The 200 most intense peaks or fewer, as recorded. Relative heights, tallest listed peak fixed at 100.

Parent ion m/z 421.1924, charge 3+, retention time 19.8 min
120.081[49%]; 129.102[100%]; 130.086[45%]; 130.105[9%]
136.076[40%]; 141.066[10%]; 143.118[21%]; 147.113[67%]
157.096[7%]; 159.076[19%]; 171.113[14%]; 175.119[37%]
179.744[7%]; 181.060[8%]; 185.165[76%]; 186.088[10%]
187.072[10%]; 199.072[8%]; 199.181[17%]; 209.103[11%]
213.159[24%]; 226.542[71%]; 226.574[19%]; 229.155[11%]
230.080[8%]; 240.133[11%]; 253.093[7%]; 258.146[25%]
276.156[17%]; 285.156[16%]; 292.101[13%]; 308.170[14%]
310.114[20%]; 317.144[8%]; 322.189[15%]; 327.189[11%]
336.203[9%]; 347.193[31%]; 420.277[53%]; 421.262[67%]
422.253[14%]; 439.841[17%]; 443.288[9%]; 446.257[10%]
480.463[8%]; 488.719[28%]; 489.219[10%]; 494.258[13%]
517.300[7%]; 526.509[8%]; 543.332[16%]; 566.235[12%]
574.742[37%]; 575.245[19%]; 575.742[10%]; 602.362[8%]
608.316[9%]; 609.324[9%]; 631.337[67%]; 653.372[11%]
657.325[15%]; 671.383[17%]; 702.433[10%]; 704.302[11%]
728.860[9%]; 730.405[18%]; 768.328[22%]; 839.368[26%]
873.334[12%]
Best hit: IGDHAC(cam)NFAEK (prob. 99%)
Modifications: carbamidomethylation on C6
Formula: C53H80N16O18S
Calculated mass: 1260.5557 Da
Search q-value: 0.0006
Order not fixed by the main ion series: C6-N7
Annotated peaks: 147.113 [y1] | 276.156 [y2] | 347.193 [y3] | 494.258 [y4] | 768.328 [y6] | 839.368 [y7] | 488.719 [y8++] | 574.742 [y10++] | 171.113 [b2] | 129.102 [y1-H2O] | 130.086 [y1-NH3] | 566.235 [y10-NH3++] | 143.118 [a2] | 258.146 [a3] | 310.114 [internal GDH] | 120.081 [immonium F] | 130.105 [y1-H2O 13C] | 489.219 [y8++ 13C] | 575.245 [y10++ 13C] | 575.742 [y10++ 13C2]

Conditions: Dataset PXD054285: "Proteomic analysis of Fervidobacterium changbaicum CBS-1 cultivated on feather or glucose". Organism(s): Fervidobacterium changbaicum. Comparative shotgun proteomics of the thermophilic bacterium Fervidobacterium changbaicum CBS-1 grown anaerobically on chicken feather or glucose as sole carbon source. Cellular proteome and exoproteome were analysed to find enzymes involved in feather keratin degradation. Recorded for this sample: strain: CBS-1; genome: CP026721. Peptides were produced with trypsin as the protease. Analysis was carried out on Orbitrap Exploris 480.